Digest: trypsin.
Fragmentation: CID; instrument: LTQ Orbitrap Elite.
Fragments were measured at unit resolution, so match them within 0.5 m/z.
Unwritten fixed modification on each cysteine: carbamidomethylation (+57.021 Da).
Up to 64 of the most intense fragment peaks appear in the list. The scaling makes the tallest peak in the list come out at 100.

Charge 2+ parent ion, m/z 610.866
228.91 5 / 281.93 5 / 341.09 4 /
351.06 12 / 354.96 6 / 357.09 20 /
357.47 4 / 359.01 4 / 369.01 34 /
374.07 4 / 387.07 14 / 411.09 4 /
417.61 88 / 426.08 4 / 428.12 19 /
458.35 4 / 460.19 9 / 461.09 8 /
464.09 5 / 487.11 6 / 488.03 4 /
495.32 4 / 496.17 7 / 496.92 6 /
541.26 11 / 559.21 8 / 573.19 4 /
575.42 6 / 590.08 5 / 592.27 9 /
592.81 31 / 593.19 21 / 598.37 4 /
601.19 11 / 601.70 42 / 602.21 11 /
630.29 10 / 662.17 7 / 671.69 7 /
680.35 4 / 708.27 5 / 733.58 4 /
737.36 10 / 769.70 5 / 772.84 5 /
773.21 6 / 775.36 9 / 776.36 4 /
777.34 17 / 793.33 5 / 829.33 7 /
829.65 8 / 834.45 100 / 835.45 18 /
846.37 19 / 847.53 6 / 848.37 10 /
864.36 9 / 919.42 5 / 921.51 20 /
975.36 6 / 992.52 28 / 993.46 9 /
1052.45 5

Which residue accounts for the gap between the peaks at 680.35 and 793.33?
The difference is 112.98, which corresponds to leucine or isoleucine (L/I), residue mass 113.08.

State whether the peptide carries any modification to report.
No modification to report.

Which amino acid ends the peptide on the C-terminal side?
It is lysine (K).

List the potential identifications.
EVASPPVLAPLK (very strong)

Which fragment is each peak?
| m/z | ion |
|---|---|
| 228.91 | b(2) |
| 357.09 | y(3) |
| 359.01 | a(4) |
| 369.01 | b(4)-H2O or y(7)^2+ |
| 387.07 | b(4) |
| 411.09 | y(4)-NH3 |
| 417.61 | y(8)^2+ |
| 428.12 | y(4) |
| 541.26 | y(5) |
| 601.70 | parent-H2O^2+ |
| 662.17 | b(7)-H2O |
| 680.35 | b(7) |
| 737.36 | y(7) |
| 775.36 | b(8)-H2O |
| 776.36 | b(8)-H2O isotope |
| 793.33 | b(8) |
| 834.45 | y(8) |
| 835.45 | y(8) isotope |
| 846.37 | b(9)-H2O |
| 847.53 | b(9)-H2O isotope |
| 864.36 | b(9) |
| 921.51 | y(9) |
| 992.52 | y(10) |
| 993.46 | y(10) isotope |

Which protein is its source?
Tail-specific protease (A4A59_15240, A0A154IKH7, Rhizobium leguminosarum), residues 21 to 32; the same sequence is also encoded elsewhere (other genes: 8).

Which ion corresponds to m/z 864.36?
The ion b(9) accounts for m/z 864.36: the first 9 residues (EVASPPVLA), charge 1+.

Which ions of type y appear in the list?
y3, y4, y5, y7, y8, y9 and y10.